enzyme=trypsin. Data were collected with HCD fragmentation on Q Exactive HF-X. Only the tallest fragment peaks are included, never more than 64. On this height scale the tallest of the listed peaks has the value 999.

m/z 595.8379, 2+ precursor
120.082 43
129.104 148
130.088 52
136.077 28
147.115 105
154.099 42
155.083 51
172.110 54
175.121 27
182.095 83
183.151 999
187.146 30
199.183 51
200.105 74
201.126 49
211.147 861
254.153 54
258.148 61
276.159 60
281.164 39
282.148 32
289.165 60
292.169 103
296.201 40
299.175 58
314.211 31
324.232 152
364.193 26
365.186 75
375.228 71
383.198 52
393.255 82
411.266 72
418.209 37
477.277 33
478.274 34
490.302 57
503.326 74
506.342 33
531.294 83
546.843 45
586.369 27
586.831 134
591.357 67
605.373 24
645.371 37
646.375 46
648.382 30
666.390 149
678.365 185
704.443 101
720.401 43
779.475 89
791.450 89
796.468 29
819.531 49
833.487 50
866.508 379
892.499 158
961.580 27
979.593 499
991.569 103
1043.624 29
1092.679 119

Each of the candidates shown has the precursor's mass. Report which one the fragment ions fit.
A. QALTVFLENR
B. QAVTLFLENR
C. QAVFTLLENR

Answer: B
Matching b and y ions: 7 for A, 10 for B and 8 for C.

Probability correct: 99%
Fragment matches: 120.082 (imm F), 172.110 (a_2), 175.121 (y_1), 182.095 (b_2-H2O), 200.105 (b_2), 281.164 (b_3-H2O), 282.148 (b_3-NH3), 289.165 (y_2), 299.175 (b_3), 383.198 (b_4-NH3), 418.209 (y_3), 531.294 (y_4), 586.831 (p-H2O^2), 678.365 (y_5), 791.450 (y_6), 892.499 (y_7), 991.569 (y_8)